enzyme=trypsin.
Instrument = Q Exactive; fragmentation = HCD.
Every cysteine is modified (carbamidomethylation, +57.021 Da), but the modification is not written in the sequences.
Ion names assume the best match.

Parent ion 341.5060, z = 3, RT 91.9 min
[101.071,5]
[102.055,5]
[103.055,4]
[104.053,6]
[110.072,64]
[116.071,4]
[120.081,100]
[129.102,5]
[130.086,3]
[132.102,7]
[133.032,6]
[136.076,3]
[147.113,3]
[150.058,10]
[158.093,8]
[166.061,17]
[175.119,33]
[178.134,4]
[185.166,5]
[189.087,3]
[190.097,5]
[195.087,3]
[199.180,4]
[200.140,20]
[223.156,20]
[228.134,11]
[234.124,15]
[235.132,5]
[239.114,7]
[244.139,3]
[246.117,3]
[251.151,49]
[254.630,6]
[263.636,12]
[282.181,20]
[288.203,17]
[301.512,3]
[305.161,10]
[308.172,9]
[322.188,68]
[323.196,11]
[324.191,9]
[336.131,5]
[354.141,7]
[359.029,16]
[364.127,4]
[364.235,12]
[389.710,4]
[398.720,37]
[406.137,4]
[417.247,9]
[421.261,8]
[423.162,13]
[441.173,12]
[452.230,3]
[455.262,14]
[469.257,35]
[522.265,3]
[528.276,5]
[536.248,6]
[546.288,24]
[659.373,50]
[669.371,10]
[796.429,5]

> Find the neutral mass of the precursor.
Applying (m/z − 1.00728) × 3 yields 1021.496 Da.

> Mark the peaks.
| m/z | ion |
|---|---|
| 175.12 | y1+ |
| 322.19 | y2+ |
| 469.26 | y3+ |
| 235.13 | y3++ |
| 669.37 | y5+ |
| 354.14 | b3+ |
| 441.17 | b4+ |
| 158.09 | y1-NH3+ |
| 305.16 | y2-NH3+ |
| 452.23 | y3-NH3+ |
| 336.13 | b3-H2O+ |
| 423.16 | b4-H2O+ |
| 536.25 | b5-H2O+ |
| 189.09 | a2+ |
| 239.11 | int TH |
| 110.07 | immonium H |
| 120.08 | immonium F |

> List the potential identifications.
DTHSLFFR (prob. 95%)